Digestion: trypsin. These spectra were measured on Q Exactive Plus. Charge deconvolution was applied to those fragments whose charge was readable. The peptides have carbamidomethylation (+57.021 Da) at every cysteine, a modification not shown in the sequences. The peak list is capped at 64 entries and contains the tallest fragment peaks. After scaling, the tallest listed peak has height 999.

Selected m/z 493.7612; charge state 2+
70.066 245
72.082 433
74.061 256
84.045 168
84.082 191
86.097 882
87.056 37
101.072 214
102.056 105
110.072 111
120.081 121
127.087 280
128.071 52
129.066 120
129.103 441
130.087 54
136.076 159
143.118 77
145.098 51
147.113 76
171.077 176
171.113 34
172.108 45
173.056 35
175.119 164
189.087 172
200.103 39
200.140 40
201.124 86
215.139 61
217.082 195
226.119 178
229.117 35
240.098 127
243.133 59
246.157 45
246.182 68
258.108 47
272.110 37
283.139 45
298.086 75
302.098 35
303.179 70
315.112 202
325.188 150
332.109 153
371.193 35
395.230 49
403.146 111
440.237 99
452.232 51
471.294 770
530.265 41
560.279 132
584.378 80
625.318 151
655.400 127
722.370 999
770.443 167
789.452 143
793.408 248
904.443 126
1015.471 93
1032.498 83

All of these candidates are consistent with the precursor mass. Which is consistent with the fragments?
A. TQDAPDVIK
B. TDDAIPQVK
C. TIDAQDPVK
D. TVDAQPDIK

Answer: B, TDDAIPQVK.

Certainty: high, 99%
Matched peaks:
y1 147.113
y2 246.182
y4 471.294
y5 584.378
y7 770.443
b2 217.082
b3 332.109
b4 403.146
y1-H2O 129.103
y1-NH3 130.087
a1 74.061
a2 189.087
internal-DDA 302.098
internal-PQV 325.188
imm P 70.066
imm V 72.082
imm Q-NH3 84.045
imm K-NH3 84.082
imm L/I 86.097
imm Q 101.072